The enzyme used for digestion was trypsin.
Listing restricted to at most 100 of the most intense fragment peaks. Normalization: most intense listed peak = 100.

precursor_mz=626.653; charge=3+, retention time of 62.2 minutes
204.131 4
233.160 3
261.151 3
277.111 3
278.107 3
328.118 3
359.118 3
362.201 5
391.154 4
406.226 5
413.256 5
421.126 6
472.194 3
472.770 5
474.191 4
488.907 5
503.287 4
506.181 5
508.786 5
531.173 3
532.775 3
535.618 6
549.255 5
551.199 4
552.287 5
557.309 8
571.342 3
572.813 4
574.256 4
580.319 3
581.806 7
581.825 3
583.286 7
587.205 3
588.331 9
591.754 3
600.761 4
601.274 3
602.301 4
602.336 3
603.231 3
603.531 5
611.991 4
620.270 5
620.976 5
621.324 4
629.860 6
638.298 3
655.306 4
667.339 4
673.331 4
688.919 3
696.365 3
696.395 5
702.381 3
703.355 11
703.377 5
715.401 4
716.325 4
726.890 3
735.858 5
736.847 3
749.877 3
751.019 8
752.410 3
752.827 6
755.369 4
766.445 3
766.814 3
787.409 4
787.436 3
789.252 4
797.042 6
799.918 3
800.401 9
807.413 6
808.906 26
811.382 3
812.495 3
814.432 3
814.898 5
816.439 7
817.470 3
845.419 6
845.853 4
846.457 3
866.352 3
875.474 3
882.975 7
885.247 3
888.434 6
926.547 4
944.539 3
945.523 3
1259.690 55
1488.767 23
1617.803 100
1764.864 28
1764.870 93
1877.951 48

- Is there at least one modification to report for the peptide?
  Yep: deamidation on Q12.

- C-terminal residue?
  Lysine (K).

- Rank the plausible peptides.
  1) IFENDPFAKLDQ[Deamidated]VGVGK - 0.90

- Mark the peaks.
  y_2 = 204.131 | a_2 = 233.160 | END internal = 359.118 | a_3 = 362.201 | y_9 2+ = 472.770 | FEND internal = 506.181 | y_11-H2O 2+ = 572.813 | y_11 2+ = 581.825 | y_6 = 588.331 | precursor-NH3 3+ = 620.976 | y_7 = 703.355 | b_6 = 716.325 | y_15-H2O 2+ = 800.401 | y_8 = 816.439 | y_9 = 944.539 | y_12 = 1259.690 | y_14 = 1488.767 | y_15 = 1617.803 | y_16 = 1764.870 | precursor = 1877.951

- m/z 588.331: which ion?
  Ion: y_6. m/z: 588.331. Corresponds to the last 6 residues (QVGVGK), charge 1+.

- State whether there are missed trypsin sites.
  1, located after K9.

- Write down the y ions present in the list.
  y2, y6, y7, y8, y9, y11, y12, y14, y15 and y16.